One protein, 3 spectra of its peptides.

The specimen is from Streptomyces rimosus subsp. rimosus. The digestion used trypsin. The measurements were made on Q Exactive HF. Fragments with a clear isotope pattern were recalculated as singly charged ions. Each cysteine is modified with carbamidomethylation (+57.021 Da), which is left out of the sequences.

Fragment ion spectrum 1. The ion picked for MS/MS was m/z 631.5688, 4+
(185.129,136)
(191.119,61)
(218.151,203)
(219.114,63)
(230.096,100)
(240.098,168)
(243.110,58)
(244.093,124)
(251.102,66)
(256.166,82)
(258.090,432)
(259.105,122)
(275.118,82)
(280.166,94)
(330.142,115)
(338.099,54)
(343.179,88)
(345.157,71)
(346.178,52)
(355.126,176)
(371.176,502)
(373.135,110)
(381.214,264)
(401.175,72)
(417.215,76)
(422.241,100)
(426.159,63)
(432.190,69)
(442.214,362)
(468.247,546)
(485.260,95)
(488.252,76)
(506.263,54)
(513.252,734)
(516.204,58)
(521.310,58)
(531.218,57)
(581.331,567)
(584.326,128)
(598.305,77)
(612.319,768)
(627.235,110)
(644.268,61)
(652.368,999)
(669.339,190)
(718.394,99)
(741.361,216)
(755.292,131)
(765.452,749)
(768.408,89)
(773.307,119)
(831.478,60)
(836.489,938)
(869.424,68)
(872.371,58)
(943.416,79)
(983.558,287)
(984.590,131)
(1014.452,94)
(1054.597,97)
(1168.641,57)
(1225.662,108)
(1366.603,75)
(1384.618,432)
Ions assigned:
218.151,y2 +AK
381.214,y3 +Y
468.247,y4 +S
581.331,y5 +L
652.368,y6 +A
765.452,y7 +L
836.489,y8 +A
983.558,y9 +F
1054.597,y10 +A
1168.641,y11 +N
1225.662,y12 +G
598.305,b6
669.339,b7 +A
768.408,b8 +V
869.424,y17-H2O(2+)
185.129,IA internal
191.119,AF-CO internal
219.114,AF internal
230.096,PC-CO internal
243.110,GNA internal
244.093,QD internal
251.102,SY internal
256.166,IAA internal
258.090,PC internal
259.105,SGN internal
330.142,ASGN internal
355.126,EQD-H2O internal
371.176,PCI internal
373.135,EQD internal
442.214,PCIA internal
513.252,PCIAA internal
612.319,PCIAAV internal
Best match: GVPCIAAVEQDASGNAFALALSYAK (confident)

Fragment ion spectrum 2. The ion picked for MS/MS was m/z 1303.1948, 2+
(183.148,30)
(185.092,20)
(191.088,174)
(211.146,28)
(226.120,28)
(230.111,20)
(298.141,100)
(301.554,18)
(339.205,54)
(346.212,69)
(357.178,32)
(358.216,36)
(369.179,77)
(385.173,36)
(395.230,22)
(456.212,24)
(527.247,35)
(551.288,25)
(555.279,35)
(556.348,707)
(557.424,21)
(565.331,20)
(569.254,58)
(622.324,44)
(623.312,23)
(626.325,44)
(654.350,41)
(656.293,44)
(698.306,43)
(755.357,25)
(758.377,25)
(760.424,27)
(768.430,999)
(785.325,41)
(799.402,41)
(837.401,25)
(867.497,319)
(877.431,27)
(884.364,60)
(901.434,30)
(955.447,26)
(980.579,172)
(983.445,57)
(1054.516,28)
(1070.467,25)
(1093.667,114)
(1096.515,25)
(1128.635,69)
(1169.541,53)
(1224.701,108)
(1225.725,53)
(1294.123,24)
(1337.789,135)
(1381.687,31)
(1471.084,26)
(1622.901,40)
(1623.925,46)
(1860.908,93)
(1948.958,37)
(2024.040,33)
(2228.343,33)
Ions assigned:
346.212,y3 +QAK
556.348,y5 +PI
768.430,y7 +PD
867.497,y8 +V
980.579,y9 +L
1093.667,y10 +I
1224.701,y11 +M
1337.789,y12 +I
654.350,b7
1054.516,b11
1169.541,b12 +D
1381.687,b14 +VI
183.148,PI-CO internal
185.092,SP internal
211.146,PI internal
298.141,PAE internal
339.205,PIQ internal
358.216,IMI internal
369.179,PAEA internal
385.173,SPAE internal
551.288,PDPIQ internal
622.324,PDPIQA internal
Best match: VVSPAEAAEEADVIMILVPDPIQAK (confident)

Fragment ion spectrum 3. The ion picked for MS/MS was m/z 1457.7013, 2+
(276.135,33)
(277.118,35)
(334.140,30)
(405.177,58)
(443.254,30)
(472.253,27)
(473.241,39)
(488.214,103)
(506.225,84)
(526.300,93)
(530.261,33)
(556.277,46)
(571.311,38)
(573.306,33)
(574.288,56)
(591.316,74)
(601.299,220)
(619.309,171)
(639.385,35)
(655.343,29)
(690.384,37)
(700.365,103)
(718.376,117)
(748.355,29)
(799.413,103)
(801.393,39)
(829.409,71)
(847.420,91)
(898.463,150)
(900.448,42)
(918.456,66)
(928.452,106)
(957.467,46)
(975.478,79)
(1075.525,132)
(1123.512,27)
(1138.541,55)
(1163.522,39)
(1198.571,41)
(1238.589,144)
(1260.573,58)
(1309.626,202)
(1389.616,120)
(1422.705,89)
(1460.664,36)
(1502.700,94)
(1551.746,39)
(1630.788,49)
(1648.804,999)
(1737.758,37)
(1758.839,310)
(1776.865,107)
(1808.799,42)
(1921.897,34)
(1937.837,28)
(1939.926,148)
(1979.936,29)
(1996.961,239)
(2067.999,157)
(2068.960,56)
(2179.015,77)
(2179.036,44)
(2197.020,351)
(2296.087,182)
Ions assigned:
526.300,y4
639.385,y5 +L
799.413,y6 +C
928.452,y7 +E
1075.525,y8 +F
1238.589,y9 +Y
1309.626,y10 +A
1422.705,y11 +I
1551.746,y12 +E
1648.804,y13 +P
1776.865,y14 +Q
1939.926,y15 +Y
1996.961,y16 +G
2067.999,y17 +A
2197.020,y18 +E
2296.087,y19 +V
276.135,b3 +AGF
405.177,b4 +E
506.225,b5 +T
619.309,b6 +L
718.376,b7 +V
847.420,b8 +E
918.456,b9 +A
975.478,b10 +G
1138.541,b11 +Y
1630.788,y13-H2O
1758.839,y14-H2O
1979.936,y16-NH3
2179.015,y18-H2O
488.214,b5-H2O
601.299,b6-H2O
700.365,b7-H2O
829.409,b8-H2O
900.448,b9-H2O
957.467,b10-H2O
591.316,a6
690.384,a7
277.118,FE internal
334.140,GFE internal
574.288,PEIAY internal
Best match: AGFETLVEAGYQPEIAYFECLHELK (confident)

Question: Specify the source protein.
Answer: Ketol-acid reductoisomerase (NADP(+)) (ilvC, A0ABY3YYL1).

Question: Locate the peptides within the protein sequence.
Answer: VVSPAEAAEEADVIMILVPDPIQAK (64-88), GVPCIAAVEQDASGNAFALALSYAK (146-170), AGFETLVEAGYQPEIAYFECLHELK (209-233).

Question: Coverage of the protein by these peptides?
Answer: 75 out of 332 residues (23%).